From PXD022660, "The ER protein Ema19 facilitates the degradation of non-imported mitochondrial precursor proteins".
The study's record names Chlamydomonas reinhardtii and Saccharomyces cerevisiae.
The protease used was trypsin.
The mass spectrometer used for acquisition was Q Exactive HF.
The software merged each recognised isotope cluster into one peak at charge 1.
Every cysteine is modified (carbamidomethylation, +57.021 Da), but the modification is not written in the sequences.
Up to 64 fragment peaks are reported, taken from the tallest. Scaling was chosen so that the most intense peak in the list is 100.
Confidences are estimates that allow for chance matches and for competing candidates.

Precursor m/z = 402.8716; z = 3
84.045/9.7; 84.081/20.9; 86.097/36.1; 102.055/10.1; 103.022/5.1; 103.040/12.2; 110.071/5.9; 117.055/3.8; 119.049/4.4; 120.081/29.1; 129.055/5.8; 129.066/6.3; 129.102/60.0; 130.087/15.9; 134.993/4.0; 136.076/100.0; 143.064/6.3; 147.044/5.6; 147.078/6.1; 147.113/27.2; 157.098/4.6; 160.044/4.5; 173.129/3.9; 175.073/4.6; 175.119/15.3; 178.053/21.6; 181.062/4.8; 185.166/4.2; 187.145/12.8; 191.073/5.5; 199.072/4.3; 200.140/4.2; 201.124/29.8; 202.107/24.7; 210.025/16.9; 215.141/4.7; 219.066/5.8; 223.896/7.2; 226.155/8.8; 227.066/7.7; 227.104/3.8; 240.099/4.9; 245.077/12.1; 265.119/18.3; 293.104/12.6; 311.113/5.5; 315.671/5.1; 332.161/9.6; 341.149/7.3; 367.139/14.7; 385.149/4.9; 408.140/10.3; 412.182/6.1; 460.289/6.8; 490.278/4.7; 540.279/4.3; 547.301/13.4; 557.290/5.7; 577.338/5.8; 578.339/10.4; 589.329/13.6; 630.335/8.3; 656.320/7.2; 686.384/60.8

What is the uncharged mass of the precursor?
Computed: 1205.593 Da. Method: (m/z − 1.00728) × 3.

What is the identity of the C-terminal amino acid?
Lysine (K)

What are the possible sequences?
YEDLPENAKK
How sure: 99%

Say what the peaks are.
[(136.076, "immonium Y"), (686.384, "y6"), (129.102, "y1-H2O"), (86.097, "immonium L/I"), (147.113, "y1"), (84.081, "immonium K-NH3"), (265.119, "a2"), (130.087, "y1-NH3"), (589.329, "y5"), (408.140, "b3"), (102.055, "immonium E"), (84.045, "immonium E-H2O"), (460.289, "y4"), (412.182, "internal-PENA"), (540.279, "internal-PENAK")]

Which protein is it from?
Adenylosuccinate synthetase (ADE12, P80210, Saccharomyces cerevisiae), residues 393 to 402.

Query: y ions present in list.
y1, y4, y5 and y6.

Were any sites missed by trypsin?
The number of missed sites is 1: after K9.

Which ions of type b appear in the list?
b3.